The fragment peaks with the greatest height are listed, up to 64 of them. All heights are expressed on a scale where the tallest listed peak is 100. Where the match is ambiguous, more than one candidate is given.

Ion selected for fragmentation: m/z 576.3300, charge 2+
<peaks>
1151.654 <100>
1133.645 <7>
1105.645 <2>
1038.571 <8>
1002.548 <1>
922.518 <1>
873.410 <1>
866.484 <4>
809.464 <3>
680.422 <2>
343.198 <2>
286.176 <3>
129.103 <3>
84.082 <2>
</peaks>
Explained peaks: y3 +PGL (286.176); y4 +G (343.198); b7 (680.422); b8 +E (809.464); b9 +G (866.484); b11-18 (1002.548); parent (1151.654); imm. K-17 (84.082)
Assignment: APRVAGKEGPGL
Estimated confidence: 70%
Other contenders: LSSHKKQGPGL 20%
More than one sequence is compatible with the scan.
Observed mass: 1150.645 Da

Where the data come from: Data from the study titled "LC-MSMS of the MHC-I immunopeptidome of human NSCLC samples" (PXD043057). Derived from Homo sapiens. Experimental condition: material: lung tumor tissue; clinical group: non-small cell lung carcinoma; extract: MHC class I immunoprecipitation (W6/32), eluted peptides. Proteolytic digestion was not part of the sample preparation. Source instrument: orbitrap.